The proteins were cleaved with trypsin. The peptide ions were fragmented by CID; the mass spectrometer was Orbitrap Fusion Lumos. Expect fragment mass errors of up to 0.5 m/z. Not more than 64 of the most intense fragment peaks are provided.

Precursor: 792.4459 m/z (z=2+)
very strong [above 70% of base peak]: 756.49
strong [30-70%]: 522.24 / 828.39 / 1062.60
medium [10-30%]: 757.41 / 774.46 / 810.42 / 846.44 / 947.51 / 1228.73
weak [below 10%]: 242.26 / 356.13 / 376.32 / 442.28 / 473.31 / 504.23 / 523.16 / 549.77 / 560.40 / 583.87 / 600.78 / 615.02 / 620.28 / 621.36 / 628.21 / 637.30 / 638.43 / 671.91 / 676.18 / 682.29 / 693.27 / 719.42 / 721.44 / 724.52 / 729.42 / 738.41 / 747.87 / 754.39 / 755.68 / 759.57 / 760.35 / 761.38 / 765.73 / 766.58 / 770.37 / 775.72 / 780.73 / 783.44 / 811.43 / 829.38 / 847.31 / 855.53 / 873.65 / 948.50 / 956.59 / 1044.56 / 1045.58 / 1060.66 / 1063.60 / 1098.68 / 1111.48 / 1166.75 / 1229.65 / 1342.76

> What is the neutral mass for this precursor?
The value is 1582.877 Da, the product of (m/z − 1.00728) and 2.

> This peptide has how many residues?
The peptide is 13 residues long.

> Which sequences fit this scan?
SSDQPLTVPVSPK[+229.1629] (confidence 99%)

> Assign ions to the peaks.
756.49 y5
828.39 b8
810.42 b8-18
757.41 y5 M+1
855.53 y6
783.44 precursor-18^2
583.87 y9^2
956.59 y7
560.40 y3
738.41 y5-18
473.31 y2
729.42 b7
376.32 y1
829.38 b8 M+1
1166.75 y9
628.21 b6
1111.48 b11

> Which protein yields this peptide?
Targeting protein for Xklp2 (TPX2, Q9ULW0), residues 728 to 740.